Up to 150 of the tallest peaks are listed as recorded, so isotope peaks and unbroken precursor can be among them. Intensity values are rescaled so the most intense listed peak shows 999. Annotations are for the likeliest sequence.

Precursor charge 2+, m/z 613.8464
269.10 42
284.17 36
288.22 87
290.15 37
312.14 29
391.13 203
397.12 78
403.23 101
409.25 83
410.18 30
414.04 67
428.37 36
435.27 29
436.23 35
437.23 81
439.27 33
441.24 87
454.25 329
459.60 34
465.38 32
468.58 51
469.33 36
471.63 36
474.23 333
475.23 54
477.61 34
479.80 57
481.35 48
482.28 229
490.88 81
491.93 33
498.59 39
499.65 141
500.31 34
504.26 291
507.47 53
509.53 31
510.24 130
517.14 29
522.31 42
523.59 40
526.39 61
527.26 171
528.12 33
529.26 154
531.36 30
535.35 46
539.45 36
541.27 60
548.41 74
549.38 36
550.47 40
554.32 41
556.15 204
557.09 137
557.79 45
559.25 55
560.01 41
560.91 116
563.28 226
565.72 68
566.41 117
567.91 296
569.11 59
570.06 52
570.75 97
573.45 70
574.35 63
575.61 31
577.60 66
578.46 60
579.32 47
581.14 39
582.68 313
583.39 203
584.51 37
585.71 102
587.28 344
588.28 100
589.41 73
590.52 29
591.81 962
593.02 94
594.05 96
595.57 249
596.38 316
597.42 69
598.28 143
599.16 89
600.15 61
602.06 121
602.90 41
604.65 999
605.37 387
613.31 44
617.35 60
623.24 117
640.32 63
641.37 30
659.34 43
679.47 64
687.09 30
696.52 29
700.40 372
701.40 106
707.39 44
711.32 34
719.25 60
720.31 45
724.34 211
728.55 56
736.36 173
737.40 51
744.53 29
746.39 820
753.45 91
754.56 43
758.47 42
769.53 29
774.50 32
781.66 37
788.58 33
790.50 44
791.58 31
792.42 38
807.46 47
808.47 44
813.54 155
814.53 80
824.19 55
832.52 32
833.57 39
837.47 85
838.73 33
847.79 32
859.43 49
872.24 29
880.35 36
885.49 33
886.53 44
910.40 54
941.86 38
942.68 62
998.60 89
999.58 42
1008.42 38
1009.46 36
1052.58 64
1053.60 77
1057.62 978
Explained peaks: y2 288.22, y3 403.23, y4 474.23, y5 587.28, y6 700.40, y7 813.54, y9 998.60, b5 527.26, b6 640.32, b7 753.45, b10 1052.58, b3-NH3 269.10, b4-NH3 397.12, b5-NH3 510.24, b6-NH3 623.24, b7-NH3 736.36, b8-NH3 807.46, precursor-H2O++ 604.65, y4 isotope 475.23, b5 isotope 528.12, y5 isotope 588.28, b6 isotope 641.37, y6 isotope 701.40, b7-NH3 isotope 737.40, b7 isotope 754.56, y7 isotope 814.53, y9 isotope 999.58
Possible sequences:
1. [Carbamidomethyl]-NGGQILIADLR (0.30)

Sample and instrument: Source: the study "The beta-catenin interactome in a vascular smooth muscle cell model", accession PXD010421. The sample was prepared from Rattus norvegicus. Experimental condition: strain: A10 (ATCC CRL-1476); material: aortic vascular smooth muscle cells; medium: high glucose DMEM with 10% fetal bovine serum; treatment: rabbit serum control pull-down; extract: immunoprecipitate eluate. The sample was digested using trypsin. Instrument: LTQ Orbitrap Elite; fragmentation: CID. Fragment masses are of low resolution, good to about 0.5 m/z.